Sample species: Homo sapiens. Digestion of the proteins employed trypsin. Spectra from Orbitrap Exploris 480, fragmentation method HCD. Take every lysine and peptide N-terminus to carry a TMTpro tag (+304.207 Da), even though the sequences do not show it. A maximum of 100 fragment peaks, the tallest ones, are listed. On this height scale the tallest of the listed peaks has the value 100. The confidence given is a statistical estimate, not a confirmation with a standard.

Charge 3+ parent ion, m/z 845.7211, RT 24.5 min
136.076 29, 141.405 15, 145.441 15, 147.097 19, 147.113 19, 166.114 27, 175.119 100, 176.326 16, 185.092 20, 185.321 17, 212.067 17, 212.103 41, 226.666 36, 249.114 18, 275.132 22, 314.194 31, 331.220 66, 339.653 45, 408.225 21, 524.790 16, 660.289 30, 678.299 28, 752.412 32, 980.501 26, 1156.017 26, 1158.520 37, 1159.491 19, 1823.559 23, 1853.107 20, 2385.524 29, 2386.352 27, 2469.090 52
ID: TTSSANNPNLM[Oxidation]YQDECDRR [very likely]
Modified residues: oxidation on M11 | Elemental formula: C95[13C]7H164N30[15N]2O39S2 | Precursor error: -1.4 ppm | Cleavages seen: 6 of 18 | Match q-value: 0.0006 | Order taken from the database: T1-A5, P8-D14, C16-D17
Explained peaks:
* 175.12 = y1 +R
* 331.22 = y2 +R
* 166.11 = y2^2+
* 275.13 = y4^2+ +CD
* 678.30 = y5 +E
* 339.65 = y5^2+
* 752.41 = b5
* 980.50 = b7 +NN
* 314.19 = y2-NH3
* 660.29 = y5-H2O
* 212.10 = internal NP
* 136.08 = imm. Y